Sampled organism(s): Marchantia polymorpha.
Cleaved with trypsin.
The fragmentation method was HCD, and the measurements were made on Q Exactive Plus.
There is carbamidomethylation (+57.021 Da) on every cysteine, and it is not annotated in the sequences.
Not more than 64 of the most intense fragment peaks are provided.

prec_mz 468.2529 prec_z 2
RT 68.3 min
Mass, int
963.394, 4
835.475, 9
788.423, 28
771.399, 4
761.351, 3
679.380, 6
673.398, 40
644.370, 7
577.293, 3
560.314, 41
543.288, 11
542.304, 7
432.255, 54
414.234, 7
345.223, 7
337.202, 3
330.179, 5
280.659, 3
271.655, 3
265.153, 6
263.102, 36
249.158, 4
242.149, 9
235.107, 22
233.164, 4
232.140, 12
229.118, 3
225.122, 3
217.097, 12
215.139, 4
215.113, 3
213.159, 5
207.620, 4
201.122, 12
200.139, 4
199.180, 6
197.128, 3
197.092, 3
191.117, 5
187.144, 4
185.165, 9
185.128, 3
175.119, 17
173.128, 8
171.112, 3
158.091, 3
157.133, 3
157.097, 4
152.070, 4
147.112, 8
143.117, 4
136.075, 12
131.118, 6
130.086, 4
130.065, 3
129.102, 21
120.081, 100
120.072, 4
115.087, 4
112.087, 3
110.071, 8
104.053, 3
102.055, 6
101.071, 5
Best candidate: FDLQSIGR
Chance of being right: 0.99
Mods: none; Bond coverage: 7 of 7; Residues the ladder does not order: none
Peak annotations: 175.119 -> y1+; 232.140 -> y2+; 345.223 -> y3+; 432.255 -> y4+; 560.314 -> y5+; 280.659 -> y5++; 673.398 -> y6+; 337.202 -> y6++; 788.423 -> y7+; 263.102 -> b2+; 158.091 -> y1-NH3+; 215.113 -> y2-NH3+; 542.304 -> y5-H2O+; 543.288 -> y5-NH3+; 271.655 -> y5-H2O++; 771.399 -> y7-NH3+; 235.107 -> a2+; 143.117 -> internal IG-CO; 171.112 -> internal IG; 173.128 -> internal SI-CO; 201.122 -> internal SI; 229.118 -> internal DL; 242.149 -> internal LQ; 101.071 -> Imm-Q; 112.087 -> Imm-R-NH3; 120.081 -> Imm-F